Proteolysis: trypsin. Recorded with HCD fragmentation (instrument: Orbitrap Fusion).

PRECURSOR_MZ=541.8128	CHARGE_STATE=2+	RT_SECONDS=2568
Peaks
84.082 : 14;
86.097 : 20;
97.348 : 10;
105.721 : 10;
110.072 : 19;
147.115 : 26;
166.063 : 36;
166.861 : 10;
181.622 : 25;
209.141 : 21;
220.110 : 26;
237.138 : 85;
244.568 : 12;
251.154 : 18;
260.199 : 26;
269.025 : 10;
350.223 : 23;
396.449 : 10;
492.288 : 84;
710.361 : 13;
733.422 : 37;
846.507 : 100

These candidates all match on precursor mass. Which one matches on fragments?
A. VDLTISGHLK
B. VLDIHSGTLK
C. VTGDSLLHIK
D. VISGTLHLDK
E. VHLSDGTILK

Option E.

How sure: 99%
Peak labels:
ion	m/z
imm K-NH3	84.082
imm L/I	86.097
imm H	110.072
y1	147.115
a2	209.141
b2	237.138
int(HL)	251.154
y2	260.199
b3	350.223
y9++	492.288
b7	710.361
y7	733.422
y8	846.507